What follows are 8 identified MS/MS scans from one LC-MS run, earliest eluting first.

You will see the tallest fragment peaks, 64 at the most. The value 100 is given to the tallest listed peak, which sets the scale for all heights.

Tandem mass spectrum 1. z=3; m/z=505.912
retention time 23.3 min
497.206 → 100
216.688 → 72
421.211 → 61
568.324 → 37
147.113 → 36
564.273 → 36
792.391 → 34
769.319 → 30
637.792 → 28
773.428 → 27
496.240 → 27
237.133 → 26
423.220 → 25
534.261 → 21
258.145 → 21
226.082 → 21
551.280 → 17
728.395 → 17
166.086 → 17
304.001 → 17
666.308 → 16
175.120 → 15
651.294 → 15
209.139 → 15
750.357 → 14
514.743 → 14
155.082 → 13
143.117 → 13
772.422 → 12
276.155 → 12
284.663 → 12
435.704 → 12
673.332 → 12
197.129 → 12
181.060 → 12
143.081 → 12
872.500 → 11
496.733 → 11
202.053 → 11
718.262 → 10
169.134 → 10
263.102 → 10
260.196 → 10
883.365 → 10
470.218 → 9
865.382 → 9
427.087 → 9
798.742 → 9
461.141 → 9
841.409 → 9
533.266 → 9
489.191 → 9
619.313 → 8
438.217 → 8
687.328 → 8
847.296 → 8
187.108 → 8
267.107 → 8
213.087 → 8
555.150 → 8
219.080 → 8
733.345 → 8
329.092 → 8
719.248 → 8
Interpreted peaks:
175.120  y1 +R
619.313  y5
733.345  y6 +N
435.704  y7^2 +H
514.743  y9^2 +AS
564.273  y10^2 +V
637.792  y11^2 +M(+15.99)
687.328  y12^2 +V
143.081  b2 +AA
470.218  y8-H2O^2
Putative IDs:
- AAVM(+15.99)VASHNEDTVR | high, 90%
Modified residues: oxidation on M4 | Chemical formula: C61H102N20O23S | Backbone bonds with an ion: 8 of 13

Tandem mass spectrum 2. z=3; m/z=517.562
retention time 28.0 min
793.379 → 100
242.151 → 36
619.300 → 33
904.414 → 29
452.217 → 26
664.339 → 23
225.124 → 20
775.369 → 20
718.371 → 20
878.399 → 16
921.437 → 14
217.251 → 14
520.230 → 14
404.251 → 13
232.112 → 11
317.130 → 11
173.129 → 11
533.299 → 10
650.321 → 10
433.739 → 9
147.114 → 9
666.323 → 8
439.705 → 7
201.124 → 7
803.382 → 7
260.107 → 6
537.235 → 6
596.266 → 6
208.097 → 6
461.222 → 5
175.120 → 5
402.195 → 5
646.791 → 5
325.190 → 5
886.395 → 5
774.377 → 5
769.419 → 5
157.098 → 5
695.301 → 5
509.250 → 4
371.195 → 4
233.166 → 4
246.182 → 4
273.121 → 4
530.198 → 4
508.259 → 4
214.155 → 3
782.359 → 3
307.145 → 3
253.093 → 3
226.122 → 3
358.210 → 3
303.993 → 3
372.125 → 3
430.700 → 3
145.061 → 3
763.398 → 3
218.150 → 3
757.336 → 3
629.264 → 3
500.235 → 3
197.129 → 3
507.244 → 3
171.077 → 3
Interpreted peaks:
175.120  y1 +R
666.323  y5
803.382  y6 +H
402.195  y6^2
596.266  y9^2 +C(+57.02)EV
646.791  y10^2 +T
145.061  b2 +GS
507.244  y8-H2O^2
695.301  y11-NH3^2
Putative IDs:
- GSNTC(+57.02)EVHFENTR | high, 90%
Modified residues: carbamidomethylation on C5 | Chemical formula: C62H95N21O24S | Backbone bonds with an ion: 6 of 12
Looks chimeric with: GVC(+57.02)VVNC(+57.02)AR [z=2] - b2 157.098, b3 317.130, y4 520.230, y5 619.300, y6 718.371, y7 878.399

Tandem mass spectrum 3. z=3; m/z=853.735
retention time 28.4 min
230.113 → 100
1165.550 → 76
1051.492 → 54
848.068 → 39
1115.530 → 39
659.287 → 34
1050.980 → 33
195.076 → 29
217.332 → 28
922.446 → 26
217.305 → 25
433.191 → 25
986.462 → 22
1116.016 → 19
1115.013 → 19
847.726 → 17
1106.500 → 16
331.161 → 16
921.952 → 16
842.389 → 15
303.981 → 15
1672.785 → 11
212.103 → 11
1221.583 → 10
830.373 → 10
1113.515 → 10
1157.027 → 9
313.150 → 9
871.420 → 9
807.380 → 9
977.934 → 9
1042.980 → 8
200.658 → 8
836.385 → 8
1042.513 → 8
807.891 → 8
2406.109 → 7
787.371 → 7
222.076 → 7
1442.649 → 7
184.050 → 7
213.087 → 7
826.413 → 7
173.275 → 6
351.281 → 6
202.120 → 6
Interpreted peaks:
433.191  y4
659.287  y6 +PE
787.371  y7 +K
807.380  y14^2
871.420  y15^2 +Q
921.952  y16^2 +T
986.462  y17^2 +E
1050.980  y18^2 +E
1115.013  y19^2 +Q
1165.550  y20^2 +T
230.113  b2 +TQ
331.161  b3 +T
1106.500  y19-NH3^2
1157.027  y20-NH3^2
212.103  b2-H2O
213.087  b2-NH3
313.150  b3-H2O
842.389  b14-H2O^2
202.120  a2
847.726  precursor-H2O^3
848.068  precursor-H2O^3 isotope
922.446  y16^2 isotope
Putative IDs:
- TQTQEETQNQERDLAKPEPTES | high, 90%
Modified residues: none | Chemical formula: C103H167N31O45 | Backbone bonds with an ion: 10 of 21

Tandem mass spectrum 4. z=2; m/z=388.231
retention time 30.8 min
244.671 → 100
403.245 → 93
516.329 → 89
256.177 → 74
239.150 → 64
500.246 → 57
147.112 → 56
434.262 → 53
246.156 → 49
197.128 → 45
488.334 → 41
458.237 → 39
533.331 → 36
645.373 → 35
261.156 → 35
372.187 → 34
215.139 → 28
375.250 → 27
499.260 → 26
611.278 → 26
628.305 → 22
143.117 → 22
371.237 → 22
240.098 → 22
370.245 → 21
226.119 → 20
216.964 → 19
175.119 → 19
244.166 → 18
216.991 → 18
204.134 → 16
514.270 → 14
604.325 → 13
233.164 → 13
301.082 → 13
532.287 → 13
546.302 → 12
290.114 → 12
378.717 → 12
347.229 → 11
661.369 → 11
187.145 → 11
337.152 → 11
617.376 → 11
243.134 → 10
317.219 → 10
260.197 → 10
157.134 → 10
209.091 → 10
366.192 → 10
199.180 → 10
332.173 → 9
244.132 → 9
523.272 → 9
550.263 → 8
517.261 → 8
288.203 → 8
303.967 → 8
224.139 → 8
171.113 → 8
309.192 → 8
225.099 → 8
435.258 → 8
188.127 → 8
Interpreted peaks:
147.112  y1 +K
260.197  y2 +I
347.229  y3 +S
434.262  y4 +S
533.331  y5 +V
243.134  b2 +EI
215.139  a2
Putative IDs:
- EIVSSIK | high, 90%
Modified residues: none | Chemical formula: C34H62N8O12 | Backbone bonds with an ion: 5 of 6

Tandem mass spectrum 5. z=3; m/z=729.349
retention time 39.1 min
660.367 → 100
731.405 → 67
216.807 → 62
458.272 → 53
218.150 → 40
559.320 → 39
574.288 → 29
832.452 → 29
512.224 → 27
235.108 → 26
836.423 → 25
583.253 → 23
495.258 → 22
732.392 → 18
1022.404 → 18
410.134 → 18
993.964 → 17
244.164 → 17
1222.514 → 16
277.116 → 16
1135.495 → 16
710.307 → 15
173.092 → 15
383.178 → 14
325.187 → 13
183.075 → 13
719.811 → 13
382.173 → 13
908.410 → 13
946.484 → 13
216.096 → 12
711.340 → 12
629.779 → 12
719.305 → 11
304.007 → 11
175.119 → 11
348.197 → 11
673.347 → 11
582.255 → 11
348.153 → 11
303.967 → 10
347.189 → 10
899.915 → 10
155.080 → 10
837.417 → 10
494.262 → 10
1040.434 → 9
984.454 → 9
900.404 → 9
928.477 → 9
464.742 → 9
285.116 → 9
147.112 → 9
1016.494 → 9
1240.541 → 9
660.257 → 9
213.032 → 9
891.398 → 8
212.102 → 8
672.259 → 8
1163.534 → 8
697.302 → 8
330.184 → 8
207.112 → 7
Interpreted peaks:
175.119  y1 +R
458.272  y4 +PSV
559.320  y5 +T
660.367  y6 +T
731.405  y7 +A
832.452  y8 +T
1040.434  b10
1240.541  b12 +LS
928.477  y9-H2O
464.742  y9-H2O^2
1016.494  y10-NH3
899.915  y17-NH3^2
183.075  b2-H2O
1135.495  b11-H2O
719.811  b14-NH3^2
173.092  a2
216.096  int. SQ
Putative IDs:
- EAGLSQSHDDLSNTATTPSVR | high, 90%
Modified residues: none | Chemical formula: C88H144N28O37 | Backbone bonds with an ion: 8 of 20

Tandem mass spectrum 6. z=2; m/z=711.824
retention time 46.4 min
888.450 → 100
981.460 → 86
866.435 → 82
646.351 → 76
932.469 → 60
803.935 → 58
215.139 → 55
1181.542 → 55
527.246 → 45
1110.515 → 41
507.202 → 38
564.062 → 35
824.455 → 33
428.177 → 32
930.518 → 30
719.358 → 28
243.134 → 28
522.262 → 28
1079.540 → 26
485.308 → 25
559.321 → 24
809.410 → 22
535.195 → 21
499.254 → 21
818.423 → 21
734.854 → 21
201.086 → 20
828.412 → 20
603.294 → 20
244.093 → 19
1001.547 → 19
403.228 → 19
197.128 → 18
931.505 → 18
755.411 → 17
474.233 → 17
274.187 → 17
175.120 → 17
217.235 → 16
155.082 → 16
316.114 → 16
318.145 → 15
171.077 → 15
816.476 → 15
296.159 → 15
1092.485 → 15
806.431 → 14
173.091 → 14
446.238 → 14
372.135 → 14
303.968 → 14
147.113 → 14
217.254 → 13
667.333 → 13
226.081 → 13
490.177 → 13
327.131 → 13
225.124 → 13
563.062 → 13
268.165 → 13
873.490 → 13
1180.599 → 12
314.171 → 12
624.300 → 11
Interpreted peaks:
147.113  y1 +K
888.450  y8
603.294  y11^2 +PGY
372.135  b4
535.195  b5 +Y
824.455  y8-CH4SO
507.202  a5
Putative IDs:
- C(+57.02)GPGYPSPLEAM(+15.99)K | high, 90%
Modified residues: carbamidomethylation on C1 and oxidation on M12 | Chemical formula: C61H95N15O20S2 | Backbone bonds with an ion: 4 of 12
Looks chimeric with: ELAEDGYSGVEVR [z=2] - y1 175.120, b2 243.134, y2 274.187, b3 314.171, y3 403.228, y5 559.321, y6 646.351, y7 809.410, y8 866.435, y9 981.460, y11 1181.542

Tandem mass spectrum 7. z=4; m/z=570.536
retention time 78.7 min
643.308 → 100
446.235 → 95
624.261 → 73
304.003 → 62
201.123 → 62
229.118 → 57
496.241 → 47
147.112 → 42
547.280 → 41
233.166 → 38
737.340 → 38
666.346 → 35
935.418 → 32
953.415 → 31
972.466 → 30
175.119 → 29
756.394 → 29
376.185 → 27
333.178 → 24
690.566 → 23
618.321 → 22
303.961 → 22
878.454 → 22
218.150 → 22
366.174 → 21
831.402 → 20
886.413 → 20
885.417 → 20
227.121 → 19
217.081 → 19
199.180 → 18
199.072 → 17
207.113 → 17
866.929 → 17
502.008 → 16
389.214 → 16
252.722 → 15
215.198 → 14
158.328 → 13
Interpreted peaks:
175.119  y1 +R
389.214  y3 +VD
446.235  y4 +G
547.280  y5 +T
618.321  y6 +A
229.118  b2 +VE
376.185  b3 +F
831.402  b15^2
866.929  b16^2 +A
201.123  a2
Putative IDs:
- VEFLPVHWHSSLGGDATGVDR | high, 90%
Modified residues: none | Chemical formula: C102H151N29O31 | Backbone bonds with an ion: 7 of 20
Looks chimeric with: EHVEEISELFYDAK [z=3] - y1 147.112, y2 218.150, y3 333.178, b3 366.174, y4 496.241, b5 624.261, y5 643.308, y6 756.394, b8 953.415, y8 972.466

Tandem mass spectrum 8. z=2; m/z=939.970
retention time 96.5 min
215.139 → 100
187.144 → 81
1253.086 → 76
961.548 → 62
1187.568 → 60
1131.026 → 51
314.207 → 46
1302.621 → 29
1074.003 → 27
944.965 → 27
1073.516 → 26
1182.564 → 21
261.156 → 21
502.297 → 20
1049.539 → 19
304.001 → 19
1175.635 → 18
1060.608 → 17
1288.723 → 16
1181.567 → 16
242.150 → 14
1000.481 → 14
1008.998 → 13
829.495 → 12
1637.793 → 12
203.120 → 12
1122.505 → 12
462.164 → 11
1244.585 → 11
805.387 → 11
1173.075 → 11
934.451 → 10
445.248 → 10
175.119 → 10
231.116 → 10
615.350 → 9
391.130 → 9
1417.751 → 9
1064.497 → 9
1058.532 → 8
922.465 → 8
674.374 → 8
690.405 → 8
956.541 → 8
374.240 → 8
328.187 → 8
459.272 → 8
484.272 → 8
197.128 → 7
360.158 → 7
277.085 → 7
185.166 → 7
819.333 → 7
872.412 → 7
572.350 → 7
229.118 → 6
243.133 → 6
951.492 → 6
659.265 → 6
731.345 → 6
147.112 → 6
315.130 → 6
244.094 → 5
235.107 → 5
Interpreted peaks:
175.119  y1 +R
961.548  y8
1060.608  y9 +V
1175.635  y10 +D
1288.723  y11 +L
1417.751  y12 +E
277.085  b2 +M(+15.99)E
391.130  b3 +N
462.164  b4 +A
819.333  b7 +ELD
Putative IDs:
- M(+15.99)ENAELDVPIQSIFTR | high, 90%
Modified residues: oxidation on M1 | Chemical formula: C81H131N21O28S | Backbone bonds with an ion: 8 of 15

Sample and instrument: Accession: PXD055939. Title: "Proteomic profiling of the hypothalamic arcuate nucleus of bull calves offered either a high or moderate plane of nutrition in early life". The sample under study is from Bos taurus. Sample conditions: material: hypothalamic arcuate nucleus. The proteins were cleaved with trypsin. Setup: Q Exactive HF, HCD.